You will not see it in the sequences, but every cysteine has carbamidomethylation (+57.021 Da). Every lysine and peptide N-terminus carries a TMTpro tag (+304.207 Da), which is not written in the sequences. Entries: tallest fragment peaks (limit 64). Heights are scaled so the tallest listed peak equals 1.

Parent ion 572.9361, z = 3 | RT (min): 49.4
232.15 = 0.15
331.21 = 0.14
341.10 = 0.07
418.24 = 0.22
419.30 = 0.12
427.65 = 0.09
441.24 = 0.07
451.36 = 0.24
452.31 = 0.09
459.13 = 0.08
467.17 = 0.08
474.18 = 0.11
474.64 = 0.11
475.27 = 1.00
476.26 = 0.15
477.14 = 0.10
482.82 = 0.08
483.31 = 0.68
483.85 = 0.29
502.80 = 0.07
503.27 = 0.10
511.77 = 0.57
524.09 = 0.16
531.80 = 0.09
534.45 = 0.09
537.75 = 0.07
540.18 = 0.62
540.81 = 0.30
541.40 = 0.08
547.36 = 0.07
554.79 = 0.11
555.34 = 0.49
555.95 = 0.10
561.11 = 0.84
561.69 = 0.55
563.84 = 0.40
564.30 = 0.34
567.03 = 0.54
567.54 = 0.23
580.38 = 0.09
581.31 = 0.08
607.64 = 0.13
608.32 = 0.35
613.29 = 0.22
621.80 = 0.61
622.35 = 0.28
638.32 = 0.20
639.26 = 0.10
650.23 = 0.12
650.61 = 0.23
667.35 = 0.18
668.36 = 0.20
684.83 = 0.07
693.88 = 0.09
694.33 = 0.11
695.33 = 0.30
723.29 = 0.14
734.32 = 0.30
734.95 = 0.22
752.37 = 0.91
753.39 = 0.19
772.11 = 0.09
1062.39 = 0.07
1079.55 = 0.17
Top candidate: DGMDNQGGYGSVGR
Confidence: very high
Chemical formula: C63[13C]7H110N20[15N]2O26S | Calculated monoisotopic mass: 1715.7858 Da | Share of listed intensity explained: 52% | Source protein: Heterogeneous nuclear ribonucleoprotein H3 (HNRNPH3, P31942) | Species: Homo sapiens | Measured neutral mass: 1715.786 Da
Peak annotations:
232.15	y2+
331.21	y3+
418.24	y4+
475.27	y5+
638.32	y6+
695.33	y7+
752.37	y8+
555.34	y11++
608.32	b3+
723.29	b4+
511.77	b7++
1079.55	b8+
540.18	b8++
621.80	b9++
650.61	b10++
693.88	b11++
772.11	b13++
502.80	b7-H2O++
1062.39	b8-NH3+
684.83	b11-H2O++
734.32	b12-H2O++
580.38	a3+
567.03	parent-H2O+++
476.26	y5+ iso1
639.26	y6+ iso1
753.39	y8+ iso1

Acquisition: organism=Homo sapiens. The sample: material: cultured cells; extract: OOPS interface (RNA-bound proteins); mixed conditions: mesothelioma patient-derived cell lines 7T, 8T, 13T and healthy primary control cells. The digesting enzyme was trypsin. Spectra were acquired by CID fragmentation; the instrument was Orbitrap Fusion Lumos. Fragments were measured at unit resolution, so match them within 0.5 m/z.